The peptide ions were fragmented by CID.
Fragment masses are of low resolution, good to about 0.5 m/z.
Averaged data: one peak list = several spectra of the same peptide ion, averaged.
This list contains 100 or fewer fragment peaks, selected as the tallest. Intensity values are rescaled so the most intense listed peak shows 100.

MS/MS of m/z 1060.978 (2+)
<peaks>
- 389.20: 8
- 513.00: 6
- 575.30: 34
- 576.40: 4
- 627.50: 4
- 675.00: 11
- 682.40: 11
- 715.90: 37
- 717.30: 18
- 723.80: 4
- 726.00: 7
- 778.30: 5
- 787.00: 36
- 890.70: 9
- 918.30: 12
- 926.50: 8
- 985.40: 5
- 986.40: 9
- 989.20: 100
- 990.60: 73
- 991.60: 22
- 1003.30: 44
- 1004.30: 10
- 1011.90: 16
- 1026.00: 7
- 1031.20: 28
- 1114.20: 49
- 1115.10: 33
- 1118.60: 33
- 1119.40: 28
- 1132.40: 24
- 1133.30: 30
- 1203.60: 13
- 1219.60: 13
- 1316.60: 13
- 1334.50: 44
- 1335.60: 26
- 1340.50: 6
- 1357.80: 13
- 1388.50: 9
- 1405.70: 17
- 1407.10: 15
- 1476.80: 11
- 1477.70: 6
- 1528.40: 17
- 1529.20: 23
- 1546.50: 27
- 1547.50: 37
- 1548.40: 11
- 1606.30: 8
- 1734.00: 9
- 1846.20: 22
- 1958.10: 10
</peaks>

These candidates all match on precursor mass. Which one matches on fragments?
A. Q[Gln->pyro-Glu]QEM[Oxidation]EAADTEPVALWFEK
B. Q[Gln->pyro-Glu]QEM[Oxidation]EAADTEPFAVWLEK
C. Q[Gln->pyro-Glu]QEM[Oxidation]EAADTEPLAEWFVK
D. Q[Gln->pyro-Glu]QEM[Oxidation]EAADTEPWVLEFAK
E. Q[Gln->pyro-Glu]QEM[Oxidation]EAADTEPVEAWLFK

B. Ion matches (b and y): 11 for A, 14 for B, 10 for C, 10 for D and 11 for E.

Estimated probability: 0.99
Annotation: y8 989.20, b10-H2O 1114.20, b9 1003.30, y11 1334.50, b6 715.90, b7 787.00, y4 575.30, b10-H2O iso1 1115.10, y9 1118.60, y9 iso1 1119.40, b14 1546.50, y11 iso1 1335.60, b10 1132.40, y12 1405.70, b14-H2O 1528.40, y10 1219.60, y11-H2O 1316.60, y13 1476.80, b9 iso1 1004.30, y12-NH3 1388.50, b9-NH3 986.40, y3 389.20, y13 iso1 1477.70, b9-H2O 985.40, y4 iso1 576.40